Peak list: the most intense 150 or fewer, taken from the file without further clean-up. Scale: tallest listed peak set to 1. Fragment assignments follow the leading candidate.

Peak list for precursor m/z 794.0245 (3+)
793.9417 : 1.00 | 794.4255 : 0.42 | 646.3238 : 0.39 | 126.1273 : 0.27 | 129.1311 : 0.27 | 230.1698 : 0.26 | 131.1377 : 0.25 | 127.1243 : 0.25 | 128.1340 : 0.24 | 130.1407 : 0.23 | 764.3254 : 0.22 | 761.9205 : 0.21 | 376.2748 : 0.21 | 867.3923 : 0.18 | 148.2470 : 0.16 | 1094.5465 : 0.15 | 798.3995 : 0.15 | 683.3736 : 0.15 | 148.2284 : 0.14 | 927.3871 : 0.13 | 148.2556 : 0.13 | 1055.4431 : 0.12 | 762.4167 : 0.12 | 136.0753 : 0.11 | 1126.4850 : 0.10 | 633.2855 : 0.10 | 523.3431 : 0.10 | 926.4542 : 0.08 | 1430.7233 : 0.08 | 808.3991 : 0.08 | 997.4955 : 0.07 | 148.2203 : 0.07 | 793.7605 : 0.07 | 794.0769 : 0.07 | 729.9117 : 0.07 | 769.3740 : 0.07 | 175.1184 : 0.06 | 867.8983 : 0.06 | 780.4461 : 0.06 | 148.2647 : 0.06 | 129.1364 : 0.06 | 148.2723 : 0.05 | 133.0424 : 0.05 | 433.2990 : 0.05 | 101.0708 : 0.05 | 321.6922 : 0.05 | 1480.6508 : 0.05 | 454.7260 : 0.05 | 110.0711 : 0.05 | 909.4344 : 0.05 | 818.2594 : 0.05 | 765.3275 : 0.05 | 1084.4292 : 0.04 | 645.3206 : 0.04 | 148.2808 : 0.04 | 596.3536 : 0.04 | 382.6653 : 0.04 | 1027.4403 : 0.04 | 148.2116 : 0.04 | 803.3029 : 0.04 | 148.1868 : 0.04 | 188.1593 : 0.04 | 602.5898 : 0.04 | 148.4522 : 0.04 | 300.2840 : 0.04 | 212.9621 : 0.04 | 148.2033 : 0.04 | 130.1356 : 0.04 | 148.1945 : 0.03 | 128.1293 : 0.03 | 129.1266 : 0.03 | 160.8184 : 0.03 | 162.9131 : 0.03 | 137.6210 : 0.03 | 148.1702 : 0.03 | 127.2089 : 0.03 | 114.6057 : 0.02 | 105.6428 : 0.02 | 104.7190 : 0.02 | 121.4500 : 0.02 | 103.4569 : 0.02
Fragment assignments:
- 101.0708: imm. Q
- 126.1273: tag reporter
- 127.1243: tag reporter
- 128.1293: tag reporter
- 128.1340: tag reporter
- 129.1266: tag reporter
- 129.1311: tag reporter
- 129.1364: tag reporter
- 130.1356: tag reporter
- 130.1407: tag reporter
- 131.1377: tag reporter
- 133.0424: imm. C(cam)
- 136.0753: imm. Y
- 230.1698: whole tag
- 376.2748: y1
- 454.7260: y5-18^2
- 523.3431: y2
- 633.2855: b3
- 683.3736: y3
- 764.3254: b4
- 765.3275: b4 isotope
- 798.3995: y4
- 909.4344: y5-17
- 926.4542: y5
- 927.3871: b5
- 997.4955: y6
- 1055.4431: b6
- 1094.5465: y7
- 1126.4850: b7
Proposed peptide: [TMT6plex]-ENC[Carbamidomethyl]MYQAC[Carbamidomethyl]PAQDC[Carbamidomethyl]FK[TMT6plex] (0.99)
Mods: a TMT 6/10/11-plex tag on the N-terminus, carbamidomethylation on C3, carbamidomethylation on C8, carbamidomethylation on C13 and a TMT 6/10/11-plex tag on K15 | Chemical formula: C94[13C]8H156N24[15N]2O31S4 | Monoisotopic mass: 2379.0522 Da | Precursor error: -0.2 ppm | Intensity explained: 45% | Bonds covered: 12 of 14 | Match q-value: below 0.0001 | Protein: Replication protein A subunit (RPA1, A0ABI8AJ31) | Neutral mass: 2379.052 Da | Order not shown by the fragments: E1-C3

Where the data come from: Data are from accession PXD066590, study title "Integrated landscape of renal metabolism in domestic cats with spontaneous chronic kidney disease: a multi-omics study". This sample is of Felis catus origin. The sample: material: kidney cortex. The protease used was trypsin. Acquisition instrument: Orbitrap Fusion Lumos.